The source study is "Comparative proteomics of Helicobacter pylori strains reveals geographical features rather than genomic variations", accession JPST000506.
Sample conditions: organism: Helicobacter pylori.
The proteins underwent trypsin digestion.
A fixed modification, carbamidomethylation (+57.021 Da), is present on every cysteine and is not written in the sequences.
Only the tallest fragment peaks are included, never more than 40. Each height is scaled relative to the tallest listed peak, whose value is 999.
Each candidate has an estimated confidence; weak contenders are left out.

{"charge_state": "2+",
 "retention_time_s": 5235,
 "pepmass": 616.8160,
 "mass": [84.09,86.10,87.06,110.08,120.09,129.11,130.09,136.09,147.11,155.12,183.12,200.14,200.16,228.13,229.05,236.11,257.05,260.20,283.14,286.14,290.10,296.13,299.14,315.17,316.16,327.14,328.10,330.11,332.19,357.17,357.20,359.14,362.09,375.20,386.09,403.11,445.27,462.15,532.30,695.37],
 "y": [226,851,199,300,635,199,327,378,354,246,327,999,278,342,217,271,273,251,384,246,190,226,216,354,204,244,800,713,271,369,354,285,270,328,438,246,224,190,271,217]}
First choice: NLFYYSINAK
Certainty: 0.50
Close rivals: NLFYYSLNAK 0.50
Leucine and isoleucine cannot be told apart here.
Marked peaks for the leading candidate: y1-NH3 (130.09), y1 (147.11), a2 (200.14), b2 (228.13), y3-NH3 (315.17), y3 (332.19), b3-H2O (357.20), b3 (375.20), y4 (445.27), y5 (532.30), y6 (695.37)